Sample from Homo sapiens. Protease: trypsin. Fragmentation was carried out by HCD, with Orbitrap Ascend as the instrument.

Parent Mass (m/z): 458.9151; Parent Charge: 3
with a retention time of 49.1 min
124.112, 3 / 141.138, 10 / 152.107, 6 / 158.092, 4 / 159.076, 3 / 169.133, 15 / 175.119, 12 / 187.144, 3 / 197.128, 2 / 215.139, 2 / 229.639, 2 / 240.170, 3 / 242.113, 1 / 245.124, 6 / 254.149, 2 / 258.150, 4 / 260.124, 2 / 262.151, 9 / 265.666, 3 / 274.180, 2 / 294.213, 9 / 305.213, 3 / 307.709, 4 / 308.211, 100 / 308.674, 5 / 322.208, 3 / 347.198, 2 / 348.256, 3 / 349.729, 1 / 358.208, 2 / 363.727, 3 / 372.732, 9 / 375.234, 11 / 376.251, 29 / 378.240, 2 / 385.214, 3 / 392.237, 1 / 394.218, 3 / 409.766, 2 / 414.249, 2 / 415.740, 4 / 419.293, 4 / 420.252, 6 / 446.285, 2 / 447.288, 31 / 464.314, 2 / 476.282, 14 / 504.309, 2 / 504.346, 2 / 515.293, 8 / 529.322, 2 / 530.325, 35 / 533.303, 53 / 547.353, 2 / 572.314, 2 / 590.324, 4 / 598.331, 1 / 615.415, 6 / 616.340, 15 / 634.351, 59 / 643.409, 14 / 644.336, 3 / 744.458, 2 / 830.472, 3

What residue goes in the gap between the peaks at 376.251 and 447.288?
Gap of 71.037 observed, consistent with residue mass 71.037 for alanine (A).

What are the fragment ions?
158.09: y1-NH3
159.08: int. TG
175.12: y1
187.14: int. IT-CO
197.13: int. IT-H2O
215.14: int. IT
229.64: y4-H2O++
242.11: int. TGT-H2O
245.12: y2-NH3
258.15: y5-H2O++
260.12: int. TGT
262.15: y2
305.21: cleaved tag
308.67: y6-H2O++
348.26: a1
358.21: y3-NH3
375.23: y3
376.25: b1
415.74: y8-H3PO4++
419.29: a2
447.29: b2
476.28: y4
515.29: y5-H2O
530.33: b3-H3PO4
533.30: y5
616.34: y6-H2O
634.35: y6
643.41: b4-H3PO4
744.46: b5-H3PO4
830.47: y8-H3PO4

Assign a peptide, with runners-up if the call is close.
(+304.21)-AAT(+79.97)ITGTLSR 99%

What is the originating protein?
Adhesion G protein-coupled receptor B3 (ADGRB3, O60242), residues 1209 to 1218.

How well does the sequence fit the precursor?
Compared with the calculated m/z (458.9153), the error amounts to -0.4 ppm.

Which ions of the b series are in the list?
b1 and b2.

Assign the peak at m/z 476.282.
m/z 476.282 is labelled y4, which refers to the last 4 residues (TLSR), charge 1+.